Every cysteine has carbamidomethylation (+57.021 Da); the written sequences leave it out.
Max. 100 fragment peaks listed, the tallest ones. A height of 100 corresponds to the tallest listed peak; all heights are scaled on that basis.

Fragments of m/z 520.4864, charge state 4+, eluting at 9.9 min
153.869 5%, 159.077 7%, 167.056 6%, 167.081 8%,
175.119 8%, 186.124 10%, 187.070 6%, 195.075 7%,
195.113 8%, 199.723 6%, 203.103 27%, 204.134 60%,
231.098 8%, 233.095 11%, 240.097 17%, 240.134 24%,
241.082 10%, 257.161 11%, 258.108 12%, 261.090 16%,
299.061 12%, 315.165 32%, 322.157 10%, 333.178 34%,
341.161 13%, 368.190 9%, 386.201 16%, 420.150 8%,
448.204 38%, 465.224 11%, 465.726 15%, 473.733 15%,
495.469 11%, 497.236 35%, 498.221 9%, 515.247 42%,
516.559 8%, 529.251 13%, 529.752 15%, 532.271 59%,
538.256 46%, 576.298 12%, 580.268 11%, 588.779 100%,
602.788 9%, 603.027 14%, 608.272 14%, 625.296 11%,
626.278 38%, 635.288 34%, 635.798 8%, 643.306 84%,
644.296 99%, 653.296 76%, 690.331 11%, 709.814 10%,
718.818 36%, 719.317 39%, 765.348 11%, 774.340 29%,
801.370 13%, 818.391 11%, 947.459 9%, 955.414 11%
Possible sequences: {"KQEEQMETEQQNKDEGK": 0.99}
Formula: C82H135N25O36S; Calculated monoisotopic mass: 2077.9222 Da; Precursor error: -2.8 ppm; Share of listed intensity explained: 79%; Bonds covered: 13 of 16; Protein: PC4 and SFRS1-interacting protein (PSIP1, O75475); Location: 317-333; Taxon: Homo sapiens; Residues the ladder does not order: K1-Q2, Q11-N12, G16-K17
Ions assigned: y2 (204.134) | y3 (333.178) | y4 (448.204) | y5 (576.298) | y7 (818.391) | y8++ (473.733) | y9++ (538.256) | y10++ (588.779) | y11++ (653.296) | y12++ (718.818) | y15+++ (608.272) | b2 (257.161) | b3 (386.201) | b4 (515.247) | b5 (643.306) | b5++ (322.157) | b6 (774.340) | y2-H2O (186.124) | y3-H2O (315.165) | y7-NH3 (801.370) | y8-NH3++ (465.224) | y9-H2O++ (529.251) | y10-NH3++ (580.268) | y11-H2O++ (644.296) | y12-H2O++ (709.814) | b2-NH3 (240.134) | b3-H2O (368.190) | b4-H2O (497.236) | b4-NH3 (498.221) | b5-H2O (625.296) | b5-NH3 (626.278) | internal EG-CO (159.077) | internal EG (187.070) | internal ET-CO (203.103) | internal ET (231.098) | internal ME-CO (233.095) | internal QE-H2O (240.097) | internal QE (258.108) | internal ME (261.090) | y9-H2O++ isotope (529.752) | y12++ isotope (719.317)

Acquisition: The biological material was derived from Homo sapiens. The sample: material: peripheral blood mononuclear cell nuclear extract; treatment: none (nuclear proteome); extract: nuclear extract, FASP digest; method: label-free, SAX fractionation; fraction: SAX pH 4. The digesting enzyme was trypsin. Fragmented using HCD.